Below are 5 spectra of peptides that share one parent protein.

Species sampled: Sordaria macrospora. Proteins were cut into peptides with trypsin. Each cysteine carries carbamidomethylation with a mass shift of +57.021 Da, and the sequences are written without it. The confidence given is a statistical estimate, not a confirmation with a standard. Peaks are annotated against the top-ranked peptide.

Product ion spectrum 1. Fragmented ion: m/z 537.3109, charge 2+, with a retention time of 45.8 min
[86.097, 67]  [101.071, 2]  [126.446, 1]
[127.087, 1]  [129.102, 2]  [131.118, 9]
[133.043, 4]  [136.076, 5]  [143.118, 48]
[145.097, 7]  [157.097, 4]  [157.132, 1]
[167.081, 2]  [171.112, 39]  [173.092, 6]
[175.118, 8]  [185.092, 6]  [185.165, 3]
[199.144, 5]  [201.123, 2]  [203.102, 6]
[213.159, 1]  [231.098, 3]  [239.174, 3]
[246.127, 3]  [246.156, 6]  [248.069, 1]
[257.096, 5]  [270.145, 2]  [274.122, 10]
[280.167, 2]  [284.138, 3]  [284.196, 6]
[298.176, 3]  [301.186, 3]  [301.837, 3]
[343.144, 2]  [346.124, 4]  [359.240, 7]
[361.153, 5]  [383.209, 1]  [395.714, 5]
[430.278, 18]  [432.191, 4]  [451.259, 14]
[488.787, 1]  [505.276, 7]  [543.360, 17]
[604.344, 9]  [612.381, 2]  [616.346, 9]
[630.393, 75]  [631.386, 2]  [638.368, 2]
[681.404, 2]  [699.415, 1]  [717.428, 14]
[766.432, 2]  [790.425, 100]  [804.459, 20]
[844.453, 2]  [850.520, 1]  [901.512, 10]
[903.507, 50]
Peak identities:
86.097,L/I immonium
133.043,C(cam) immonium
143.118,a2
171.112,b2
175.118,y1
185.165,int. VI-28
201.123,int. SL
213.159,int. VI
246.127,int. IC-28
246.156,y2
248.069,int. CS
274.122,int. IC
284.196,b3
343.144,int. ICS-18
359.240,y3
361.153,int. ICS
395.714,y7^2
430.278,y4
432.191,int. CSLA
543.360,y5
612.381,y6-18
630.393,y6
790.425,y7
903.507,y8
ID: AVICSLALAR
Conf.: secure
Probably mixed in: ATPSLVGFGPK, 2+, precursor 537.30. Ions: b2 173.092, b3 270.145, y3 301.186, y5 505.276, y6 604.344, y7 717.428, y8 804.459, y9 901.512

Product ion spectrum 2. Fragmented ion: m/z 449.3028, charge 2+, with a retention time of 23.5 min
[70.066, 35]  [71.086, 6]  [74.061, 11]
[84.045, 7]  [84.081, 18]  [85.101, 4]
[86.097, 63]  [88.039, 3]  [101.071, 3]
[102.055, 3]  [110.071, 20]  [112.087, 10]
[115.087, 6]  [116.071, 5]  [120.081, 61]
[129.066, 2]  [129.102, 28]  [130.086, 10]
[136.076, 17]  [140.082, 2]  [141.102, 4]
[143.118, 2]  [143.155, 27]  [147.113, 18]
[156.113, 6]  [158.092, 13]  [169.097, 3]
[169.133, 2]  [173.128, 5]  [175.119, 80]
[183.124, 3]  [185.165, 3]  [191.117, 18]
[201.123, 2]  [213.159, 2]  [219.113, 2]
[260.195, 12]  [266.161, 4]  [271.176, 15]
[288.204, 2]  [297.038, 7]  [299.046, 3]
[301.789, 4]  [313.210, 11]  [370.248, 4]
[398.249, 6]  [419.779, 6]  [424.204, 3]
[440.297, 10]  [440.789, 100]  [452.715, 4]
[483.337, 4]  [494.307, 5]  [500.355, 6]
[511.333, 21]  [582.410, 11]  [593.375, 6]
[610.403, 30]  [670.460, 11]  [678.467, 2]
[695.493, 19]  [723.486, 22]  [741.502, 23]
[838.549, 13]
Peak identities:
86.097,L/I immonium
101.071,int. AG-28
112.087,R-17 immonium
129.066,int. AG
158.092,y1-17
175.119,y1
185.165,int. IV-28
191.117,b4-17^2
213.159,int. IV
271.176,y2-17
288.204,y2
370.248,y3-17
398.249,b4
440.297,parent-18^2
440.789,parent-17^2
483.337,a5
494.307,b5-17
500.355,y4
511.333,b5
582.410,a6
593.375,b6-17
610.403,b6
670.460,y6
695.493,a7
723.486,b7
741.502,y7
ID: RAGIIVLR
Conf.: secure

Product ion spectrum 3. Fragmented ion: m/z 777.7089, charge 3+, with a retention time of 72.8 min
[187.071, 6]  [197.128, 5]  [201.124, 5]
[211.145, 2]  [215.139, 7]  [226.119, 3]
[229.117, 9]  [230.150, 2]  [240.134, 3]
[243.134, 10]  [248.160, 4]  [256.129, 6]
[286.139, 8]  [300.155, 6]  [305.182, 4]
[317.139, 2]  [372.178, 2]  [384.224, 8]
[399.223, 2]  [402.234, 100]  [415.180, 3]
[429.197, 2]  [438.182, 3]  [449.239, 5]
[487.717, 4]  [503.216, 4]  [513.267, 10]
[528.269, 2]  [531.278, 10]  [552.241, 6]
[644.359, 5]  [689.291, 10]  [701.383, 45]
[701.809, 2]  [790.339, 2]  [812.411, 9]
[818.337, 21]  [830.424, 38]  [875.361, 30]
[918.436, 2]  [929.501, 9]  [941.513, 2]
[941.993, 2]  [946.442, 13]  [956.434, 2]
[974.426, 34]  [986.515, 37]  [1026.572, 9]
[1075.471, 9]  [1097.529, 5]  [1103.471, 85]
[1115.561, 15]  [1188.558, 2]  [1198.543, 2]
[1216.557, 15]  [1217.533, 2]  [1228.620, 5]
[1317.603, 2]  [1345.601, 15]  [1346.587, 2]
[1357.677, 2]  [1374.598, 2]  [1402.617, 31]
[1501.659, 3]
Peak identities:
187.071,int. EG
201.124,int. VE-28
215.139,int. EL-28
229.117,int. VE
230.150,y2-18
243.134,int. EL
248.160,y2
256.129,int. PGT
286.139,int. EGV
300.155,int. LEG
305.182,y3
317.139,b2
372.178,int. ELE
384.224,y4-18
399.223,int. GVEL
402.234,y4
415.180,int. EGVE
429.197,int. ELEG
438.182,b6^2
487.717,b7^2
503.216,b3
513.267,y5-18
531.278,y5
552.241,b8^2
644.359,y6
689.291,b4
701.383,y7
701.809,b11^2
790.339,a5
812.411,y8-18
818.337,b5
830.424,y8
875.361,b6
929.501,y9
974.426,b7
986.515,y10
1075.471,a8
1097.529,y11-18
1103.471,b8
1115.561,y11
1188.558,a9
1198.543,b9-18
1216.557,b9
1317.603,a10
1345.601,b10
1357.677,y13
1402.617,b11
ID: RCWWEGVELEGVEGLEPGTK
Conf.: secure

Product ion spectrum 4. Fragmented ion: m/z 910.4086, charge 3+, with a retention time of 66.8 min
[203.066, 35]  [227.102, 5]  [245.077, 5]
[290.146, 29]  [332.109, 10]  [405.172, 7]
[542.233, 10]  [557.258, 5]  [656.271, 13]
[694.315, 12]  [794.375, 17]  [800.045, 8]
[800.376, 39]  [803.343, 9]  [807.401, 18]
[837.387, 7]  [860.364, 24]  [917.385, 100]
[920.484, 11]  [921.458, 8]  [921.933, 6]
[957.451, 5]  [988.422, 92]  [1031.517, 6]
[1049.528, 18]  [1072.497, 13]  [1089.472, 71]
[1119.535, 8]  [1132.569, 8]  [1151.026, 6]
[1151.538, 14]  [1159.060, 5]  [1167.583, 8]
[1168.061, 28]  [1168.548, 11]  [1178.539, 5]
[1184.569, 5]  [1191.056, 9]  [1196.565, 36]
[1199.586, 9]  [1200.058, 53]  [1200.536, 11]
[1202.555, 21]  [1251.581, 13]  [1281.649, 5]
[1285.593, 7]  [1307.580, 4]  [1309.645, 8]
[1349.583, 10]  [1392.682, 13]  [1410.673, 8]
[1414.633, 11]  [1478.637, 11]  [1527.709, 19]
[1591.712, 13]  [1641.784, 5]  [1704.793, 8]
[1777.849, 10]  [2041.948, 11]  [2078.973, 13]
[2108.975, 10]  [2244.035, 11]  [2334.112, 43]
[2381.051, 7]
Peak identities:
203.066,b2
227.102,int. EP
245.077,int. DE
290.146,y2
332.109,b3
405.172,y3
542.233,y4
557.258,int. PGTTEA
656.271,y5
800.045,y22^3
803.343,y6
860.364,y7
917.385,y8
988.422,y9
1089.472,y10
1151.026,y21^2
1191.056,y22-17^2
1202.555,y11
1251.581,b12
1285.593,y12-64
1349.583,y12
1414.633,y13-64
1478.637,y13
1527.709,y14-64
1591.712,y14
1704.793,y15
1777.849,y16-64
2041.948,y18
2244.035,y20
2334.112,y22-64
ID: SDEPGTTEAHLIEM(+15.99)LTAGGFNHDDR
Conf.: secure

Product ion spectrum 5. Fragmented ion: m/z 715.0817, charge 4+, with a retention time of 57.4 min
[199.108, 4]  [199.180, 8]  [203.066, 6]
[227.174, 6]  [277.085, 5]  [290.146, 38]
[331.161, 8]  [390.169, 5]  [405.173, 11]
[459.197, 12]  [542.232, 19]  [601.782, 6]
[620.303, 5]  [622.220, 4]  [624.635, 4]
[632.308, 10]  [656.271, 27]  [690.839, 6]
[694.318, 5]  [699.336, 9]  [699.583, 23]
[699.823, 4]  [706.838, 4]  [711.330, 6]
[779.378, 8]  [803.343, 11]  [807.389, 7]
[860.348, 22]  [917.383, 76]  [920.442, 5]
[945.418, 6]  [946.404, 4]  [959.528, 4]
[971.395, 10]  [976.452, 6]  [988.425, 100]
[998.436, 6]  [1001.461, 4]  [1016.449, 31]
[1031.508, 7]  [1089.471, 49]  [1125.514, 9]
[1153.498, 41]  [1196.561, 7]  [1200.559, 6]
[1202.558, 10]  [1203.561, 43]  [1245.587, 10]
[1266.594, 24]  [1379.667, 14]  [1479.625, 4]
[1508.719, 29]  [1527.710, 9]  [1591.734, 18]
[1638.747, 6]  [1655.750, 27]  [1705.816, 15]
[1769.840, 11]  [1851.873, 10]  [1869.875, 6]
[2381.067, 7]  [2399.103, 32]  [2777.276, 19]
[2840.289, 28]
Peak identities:
199.108,b2-17
199.180,int. LI-28
203.066,int. SD
227.174,int. LI
277.085,int. EM(+15.99)
290.146,y2
331.161,b3
390.169,int. IEM(+15.99)
405.173,y3
459.197,y8^2
542.232,y4
601.782,y11^2
656.271,y5
803.343,y6
917.383,y8
945.418,b9
971.395,y9-17
988.425,y9
998.436,b10-18
1016.449,b10
1089.471,y10
1125.514,a11
1153.498,b11
1202.558,y11
1266.594,b12
1379.667,b13
1508.719,b14
1527.710,y14-64
1591.734,y14
1638.747,b15-17
1655.750,b15
1851.873,b17-18
1869.875,b17
2381.067,y22-17
ID: KSDEPGTTEAHLIEM(+15.99)LTAGGFNHDDR
Conf.: secure

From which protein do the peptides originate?
Uncharacterized protein (SMACR_03826, A0A8S8ZLJ8).

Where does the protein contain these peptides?
RAGIIVLR (134-141), KSDEPGTTEAHLIEMLTAGGFNHDDR (183-208), SDEPGTTEAHLIEMLTAGGFNHDDR (184-208), AVICSLALAR (219-228), RCWWEGVELEGVEGLEPGTK (259-278).

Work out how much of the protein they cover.
In residues: 64 of 297, or 22%.